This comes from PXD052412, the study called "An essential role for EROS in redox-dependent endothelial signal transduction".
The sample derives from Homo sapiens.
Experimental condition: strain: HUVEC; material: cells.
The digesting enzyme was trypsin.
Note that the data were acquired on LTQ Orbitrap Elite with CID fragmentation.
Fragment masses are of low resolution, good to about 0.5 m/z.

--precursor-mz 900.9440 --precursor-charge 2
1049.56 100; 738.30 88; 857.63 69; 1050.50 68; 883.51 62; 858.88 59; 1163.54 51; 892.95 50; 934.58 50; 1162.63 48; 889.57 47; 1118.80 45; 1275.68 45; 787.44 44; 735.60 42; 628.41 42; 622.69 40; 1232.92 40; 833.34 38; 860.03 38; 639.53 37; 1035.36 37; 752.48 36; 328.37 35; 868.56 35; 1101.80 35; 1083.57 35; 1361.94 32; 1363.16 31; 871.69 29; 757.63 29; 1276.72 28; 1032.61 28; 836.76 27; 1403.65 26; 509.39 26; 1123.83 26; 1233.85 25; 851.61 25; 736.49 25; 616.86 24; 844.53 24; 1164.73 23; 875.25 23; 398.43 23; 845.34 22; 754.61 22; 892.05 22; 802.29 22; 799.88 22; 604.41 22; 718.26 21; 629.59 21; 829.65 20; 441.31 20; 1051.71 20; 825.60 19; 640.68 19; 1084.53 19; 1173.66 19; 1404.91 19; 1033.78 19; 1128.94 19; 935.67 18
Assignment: LANVQLLDTDGGFVHSD (confidence 99%)
Formula: C78H121N21O28; Monoisotopic mass: 1799.8690 Da; Error: +2.5 ppm; Bonds covered: 9 of 16; Organism: Homo sapiens; Precursor neutral mass: 1799.873 Da; Cleavage: one end was not made by the enzyme; Order not fixed by the main ion series: A2-V4, F13-D17
Peak labels:
1049.56 100 = y10; 738.30 88 = n/a; 857.63 69 = n/a; 1050.50 68 = y10 isotope; 883.51 62 = n/a; 858.88 59 = n/a; 1163.54 51 = n/a; 892.95 50 = n/a; 934.58 50 = y9; 1162.63 48 = y11; 889.57 47 = n/a; 1118.80 45 = n/a; 1275.68 45 = y12; 787.44 44 = n/a; 735.60 42 = b7-NH3; 628.41 42 = n/a; 622.69 40 = n/a; 1232.92 40 = n/a; 833.34 38 = y8; 860.03 38 = n/a; 639.53 37 = b6; 1035.36 37 = n/a; 752.48 36 = b7; 328.37 35 = n/a; 868.56 35 = n/a; 1101.80 35 = n/a; 1083.57 35 = b10; 1361.94 32 = n/a; 1363.16 31 = n/a; 871.69 29 = n/a; 757.63 29 = n/a; 1276.72 28 = y12 isotope; 1032.61 28 = n/a; 836.76 27 = n/a; 1403.65 26 = y13; 509.39 26 = b5-NH3; 1123.83 26 = n/a; 1233.85 25 = n/a; 851.61 25 = n/a; 736.49 25 = b7-NH3 isotope; 616.86 24 = n/a; 844.53 24 = y16++; 1164.73 23 = n/a; 875.25 23 = n/a; 398.43 23 = b4; 845.34 22 = n/a; 754.61 22 = n/a; 892.05 22 = p-H2O++; 802.29 22 = n/a; 799.88 22 = n/a; 604.41 22 = y5; 718.26 21 = n/a; 629.59 21 = n/a; 829.65 20 = n/a; 441.31 20 = n/a; 1051.71 20 = n/a; 825.60 19 = n/a; 640.68 19 = b6 isotope; 1084.53 19 = b10 isotope; 1173.66 19 = n/a; 1404.91 19 = n/a; 1033.78 19 = n/a; 1128.94 19 = n/a; 935.67 18 = y9 isotope